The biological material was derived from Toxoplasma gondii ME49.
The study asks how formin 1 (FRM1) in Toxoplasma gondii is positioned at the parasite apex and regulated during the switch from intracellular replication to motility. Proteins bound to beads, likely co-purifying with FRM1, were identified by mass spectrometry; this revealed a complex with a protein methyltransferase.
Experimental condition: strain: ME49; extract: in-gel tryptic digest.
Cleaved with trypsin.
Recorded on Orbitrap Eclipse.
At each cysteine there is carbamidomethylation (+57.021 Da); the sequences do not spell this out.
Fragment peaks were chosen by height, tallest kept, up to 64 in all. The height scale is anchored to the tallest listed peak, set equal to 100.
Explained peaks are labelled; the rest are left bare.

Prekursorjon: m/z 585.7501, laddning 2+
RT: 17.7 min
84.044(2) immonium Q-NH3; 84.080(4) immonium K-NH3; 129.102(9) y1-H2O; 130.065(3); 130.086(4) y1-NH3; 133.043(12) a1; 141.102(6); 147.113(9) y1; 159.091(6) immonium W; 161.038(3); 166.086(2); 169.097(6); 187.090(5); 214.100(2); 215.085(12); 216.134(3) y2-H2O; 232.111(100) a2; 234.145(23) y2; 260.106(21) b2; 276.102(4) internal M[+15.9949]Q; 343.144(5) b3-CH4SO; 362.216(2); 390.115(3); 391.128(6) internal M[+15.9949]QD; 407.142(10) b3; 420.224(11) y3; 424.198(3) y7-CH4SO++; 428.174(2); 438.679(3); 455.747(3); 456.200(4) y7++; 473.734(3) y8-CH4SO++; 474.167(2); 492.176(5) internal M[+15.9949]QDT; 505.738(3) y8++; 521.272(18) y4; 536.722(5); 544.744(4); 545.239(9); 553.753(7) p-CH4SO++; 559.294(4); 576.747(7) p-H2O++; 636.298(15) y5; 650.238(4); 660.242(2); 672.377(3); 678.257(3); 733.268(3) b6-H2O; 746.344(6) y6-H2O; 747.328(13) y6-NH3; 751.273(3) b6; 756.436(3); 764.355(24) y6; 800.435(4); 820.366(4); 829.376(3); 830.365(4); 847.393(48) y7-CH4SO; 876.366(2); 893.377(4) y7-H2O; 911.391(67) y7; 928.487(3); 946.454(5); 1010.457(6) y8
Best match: CVM[+15.9949]QDTWSK
Match confidence: confident, 99%
Calculated mass: 1169.4845 Da
Backbone bonds with an ion: 8 of 8
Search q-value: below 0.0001
Residues the ladder does not order: none